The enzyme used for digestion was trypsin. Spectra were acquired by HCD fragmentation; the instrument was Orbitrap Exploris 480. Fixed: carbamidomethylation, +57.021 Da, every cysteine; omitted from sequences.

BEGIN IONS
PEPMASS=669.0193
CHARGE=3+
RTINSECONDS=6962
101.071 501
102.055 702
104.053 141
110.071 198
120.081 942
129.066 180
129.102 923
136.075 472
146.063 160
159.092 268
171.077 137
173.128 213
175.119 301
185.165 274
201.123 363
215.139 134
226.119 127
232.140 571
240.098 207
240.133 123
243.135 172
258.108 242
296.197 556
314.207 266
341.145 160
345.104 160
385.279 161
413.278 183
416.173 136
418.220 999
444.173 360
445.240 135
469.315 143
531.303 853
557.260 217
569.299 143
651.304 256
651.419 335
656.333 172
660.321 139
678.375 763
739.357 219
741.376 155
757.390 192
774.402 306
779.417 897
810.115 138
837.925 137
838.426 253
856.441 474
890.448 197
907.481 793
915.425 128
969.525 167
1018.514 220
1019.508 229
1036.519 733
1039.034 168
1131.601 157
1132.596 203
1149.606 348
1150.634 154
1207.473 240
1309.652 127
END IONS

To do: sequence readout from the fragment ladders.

Precursor neutral mass is 2004.036 Da (m/z 669.0193, charge state 3+).

y series from the C-terminal end, starting value H2O + H+ (19.018):
y1 175.119: +156.101 = R
y2 232.140: +57.021 = G
y3 418.220: +186.080 = W
y4 531.303: +113.083 = L/I
y5 678.375: +147.072 = F
y6 779.417: +101.042 = T
y7 907.481: +128.064 = Q
y8 1036.519: +129.038 = E
y9 1149.606: +113.087 = L/I
MH+ - last y ion: 855.44 = residues left unassigned

Beginning at a proton (1.007), read the b ions from the N-terminus:
b2 201.123: +200.116 = possibly L/I + S, or T + V
b3 314.207: +113.084 = L/I
b4 413.278: +99.071 = V
b 856.441: +443.163 = residues left unassigned
b 969.525: +113.084 = L/I

So far the sequence reads [200.116]LV[443.163]LEQTFLWGR, with masses in place of the unread parts. L stands for leucine or isoleucine, which have the same mass.

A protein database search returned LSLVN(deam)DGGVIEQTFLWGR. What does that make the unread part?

The gap of 200.116 is LS, calculated 200.116.
The gap of 443.163 is N(deam)DGGV, calculated 443.165.
Its calculated mass is 2004.032 Da, and the precursor gives 2004.036.

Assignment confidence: high
Labelled peaks: 101.07 immonium Q | 102.06 immonium E | 120.08 immonium F | 159.09 immonium W | 173.13 a2 | 175.12 y1 | 201.12 b2 | 215.14 internal IE-28 | 232.14 y2 | 240.10 internal EQ-18 | 243.14 internal IE | 258.11 internal EQ | 296.20 b3-18 | 314.21 b3 | 345.10 internal N(deam)DGG | 385.28 a4 | 413.28 b4 | 418.22 y3 | 445.24 y7-18^2+ | 531.30 y4 | 678.38 y5 | 739.36 b8-18 | 779.42 y6 | 838.43 b9-18 | 856.44 b9 | 890.45 y7-17 | 907.48 y7 | 969.53 b10 | 1018.51 y8-18 | 1019.51 y8-18 isotope | 1036.52 y8 | 1131.60 y9-18 | 1132.60 y9-18 isotope | 1149.61 y9 | 1309.65 b13-18